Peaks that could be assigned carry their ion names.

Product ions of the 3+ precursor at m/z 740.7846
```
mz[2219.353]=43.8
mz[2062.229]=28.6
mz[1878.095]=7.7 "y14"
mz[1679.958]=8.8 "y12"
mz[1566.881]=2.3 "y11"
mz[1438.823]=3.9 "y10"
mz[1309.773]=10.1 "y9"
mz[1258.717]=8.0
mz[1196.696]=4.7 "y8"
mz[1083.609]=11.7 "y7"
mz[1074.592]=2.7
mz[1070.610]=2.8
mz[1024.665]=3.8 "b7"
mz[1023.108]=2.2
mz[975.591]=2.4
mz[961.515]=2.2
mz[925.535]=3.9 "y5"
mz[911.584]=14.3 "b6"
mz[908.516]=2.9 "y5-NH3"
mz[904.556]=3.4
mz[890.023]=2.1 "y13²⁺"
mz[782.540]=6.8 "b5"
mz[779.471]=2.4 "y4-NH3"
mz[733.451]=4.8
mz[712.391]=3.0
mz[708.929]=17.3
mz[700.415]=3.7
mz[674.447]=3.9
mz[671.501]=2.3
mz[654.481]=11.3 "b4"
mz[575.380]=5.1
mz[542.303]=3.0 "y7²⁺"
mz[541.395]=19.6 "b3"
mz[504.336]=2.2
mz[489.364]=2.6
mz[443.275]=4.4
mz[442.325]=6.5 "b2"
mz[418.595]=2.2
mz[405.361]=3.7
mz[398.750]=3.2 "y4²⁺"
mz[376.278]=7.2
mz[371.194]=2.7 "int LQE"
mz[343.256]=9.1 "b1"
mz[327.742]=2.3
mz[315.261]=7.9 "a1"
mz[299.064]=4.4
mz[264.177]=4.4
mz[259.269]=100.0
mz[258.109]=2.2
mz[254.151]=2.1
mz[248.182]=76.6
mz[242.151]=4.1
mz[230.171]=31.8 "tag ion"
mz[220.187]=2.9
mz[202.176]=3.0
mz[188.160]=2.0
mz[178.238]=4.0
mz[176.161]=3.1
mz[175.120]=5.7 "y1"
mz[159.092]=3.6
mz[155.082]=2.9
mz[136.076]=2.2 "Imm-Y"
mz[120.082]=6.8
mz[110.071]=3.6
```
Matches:
1. (tmt)-IVVLQELLSAETYK(tmt)R - 99%
Modified residues: a TMT 6/10/11-plex tag on the N-terminus and a TMT 6/10/11-plex tag on K14
Chemical formula: C96[13C]8H176N22[15N]2O28
Calculated mass: 2219.3295 Da
Error: +1.1 ppm
Share of listed intensity explained: 33%
Protein match: Sporulation protein cse15 (cse15, O31700)
Residues: 90-104
Taxon: Bacillus subtilis
Stretches of unproven order: S9-A10, T12-K14

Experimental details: The specimen is from Bacillus subtilis PY79. Conditions of this sample: strain: PY79; material: mature spores; extract: high pH reversed-phase peptide fraction; fraction: 8. The proteins had been digested by trypsin. The mass spectrometer was Orbitrap Fusion.